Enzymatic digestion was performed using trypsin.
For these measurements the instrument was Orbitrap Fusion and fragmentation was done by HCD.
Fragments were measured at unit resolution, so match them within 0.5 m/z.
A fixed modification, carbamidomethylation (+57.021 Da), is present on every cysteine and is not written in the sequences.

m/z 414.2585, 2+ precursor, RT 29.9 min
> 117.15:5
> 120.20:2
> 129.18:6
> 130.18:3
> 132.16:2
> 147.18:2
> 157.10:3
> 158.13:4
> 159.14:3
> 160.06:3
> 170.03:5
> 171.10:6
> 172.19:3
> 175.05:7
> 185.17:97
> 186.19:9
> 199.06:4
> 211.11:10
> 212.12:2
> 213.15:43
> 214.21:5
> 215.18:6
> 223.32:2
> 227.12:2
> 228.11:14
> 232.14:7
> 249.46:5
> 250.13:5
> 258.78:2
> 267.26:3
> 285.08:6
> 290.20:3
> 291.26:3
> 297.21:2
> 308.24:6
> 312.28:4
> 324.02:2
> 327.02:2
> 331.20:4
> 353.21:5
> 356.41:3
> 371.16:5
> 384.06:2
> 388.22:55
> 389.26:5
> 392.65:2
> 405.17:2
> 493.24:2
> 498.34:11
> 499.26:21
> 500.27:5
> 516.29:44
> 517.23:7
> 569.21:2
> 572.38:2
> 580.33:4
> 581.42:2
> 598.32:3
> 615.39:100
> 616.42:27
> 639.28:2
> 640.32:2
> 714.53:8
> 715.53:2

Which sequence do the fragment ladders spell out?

The neutral mass of the precursor (m/z 414.2585, 2+) is 826.502 Da.

Reading the y ions from the C-terminus, with water plus a proton (19.018) as the start:
y1 175.05: +156.03 = R
y2 232.14: +57.09 = G
y3 331.20: +99.06 = V
y4 388.22: +57.02 = G
y5 516.29: +128.07 = K/Q
y6 615.39: +99.10 = V
y7 714.53: +99.14 = V
Last y -> MH+ (whole peptide): 112.98 = L/I

b ladder from the N-terminus, baseline proton = 1.007:
b2 213.15: +212.14 = possibly D + P, or L/I + V (order not shown)
b3 312.28: +99.13 = V

This spectrum was matched to LVVQGVGR, which has a computed mass of 826.502 Da. The ladders do not distinguish L from I or K from Q.

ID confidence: confident
Peak labels: y1 at 175.05 | y2 at 232.14 | y3 at 331.20 | y4 at 388.22 | y5 at 516.29 | y6 at 615.39 | y7 at 714.53 | b2 at 213.15 | b3 at 312.28 | y1-H2O at 157.10 | y1-NH3 at 158.13 | y2-NH3 at 215.18 | y4-NH3 at 371.16 | y5-H2O at 498.34 | y5-NH3 at 499.26 | y6-NH3 at 598.32 | a2 at 185.17 | y4 iso1 at 389.26 | y5-NH3 iso1 at 500.27 | y5 iso1 at 517.23 | y6 iso1 at 616.42 | y7 iso1 at 715.53